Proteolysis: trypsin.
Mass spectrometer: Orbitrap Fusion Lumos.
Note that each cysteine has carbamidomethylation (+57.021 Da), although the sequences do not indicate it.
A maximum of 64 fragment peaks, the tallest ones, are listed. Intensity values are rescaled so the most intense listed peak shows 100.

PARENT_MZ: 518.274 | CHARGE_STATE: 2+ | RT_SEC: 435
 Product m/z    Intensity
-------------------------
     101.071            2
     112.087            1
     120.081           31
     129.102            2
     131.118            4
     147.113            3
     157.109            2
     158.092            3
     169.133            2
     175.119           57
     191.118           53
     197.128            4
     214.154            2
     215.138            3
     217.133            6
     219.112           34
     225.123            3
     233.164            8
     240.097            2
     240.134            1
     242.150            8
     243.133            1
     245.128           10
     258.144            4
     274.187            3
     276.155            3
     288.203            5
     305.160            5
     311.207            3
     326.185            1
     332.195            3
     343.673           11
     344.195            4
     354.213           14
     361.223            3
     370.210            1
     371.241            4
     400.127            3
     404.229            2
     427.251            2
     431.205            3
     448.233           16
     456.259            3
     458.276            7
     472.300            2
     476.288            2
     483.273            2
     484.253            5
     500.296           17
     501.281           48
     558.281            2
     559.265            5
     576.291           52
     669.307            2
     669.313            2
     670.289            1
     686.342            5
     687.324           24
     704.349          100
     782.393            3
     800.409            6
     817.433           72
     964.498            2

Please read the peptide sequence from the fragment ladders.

The precursor, m/z 518.274 with charge state 2+, has neutral mass 1034.533 Da.

y series | from C-terminus | start H2O + H+ (19.018):
y1 175.119: +156.101 = R
y2 288.203: +113.084 = L/I
y3 448.233: +160.030 = C(+57.02)
y4 576.291: +128.058 = Q
y5 704.349: +128.058 = Q
y6 817.433: +113.084 = L/I
y7 964.498: +147.065 = F
How far from the last y ion to MH+? 71.04 = A

b series (read from the N-terminus; start 1.007, a proton):
b2 219.112: +218.105 = a gap (could be A + F, in either order)
b3 332.195: +113.083 = L/I

Answer: the peptide is AFIQQCIR, with calculated mass 1034.533 Da. Telling L from I takes more than these masses.

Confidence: 99%
Peak annotations: 704.349 (y5); 817.433 (y6); 175.119 (y1); 191.118 (a2); 576.291 (y4); 219.112 (b2); 120.081 (imm F); 687.324 (y5-NH3); 448.233 (y3); 242.150 (internal IQ); 800.409 (y6-NH3); 288.203 (y2); 559.265 (y4-NH3); 332.195 (b3); 431.205 (y3-NH3); 158.092 (y1-NH3); 558.281 (y4-H2O); 964.498 (y7); 157.109 (y1-H2O); 101.071 (imm Q); 214.154 (internal IQ-CO); 112.087 (imm R-NH3); 370.210 (internal IQQ)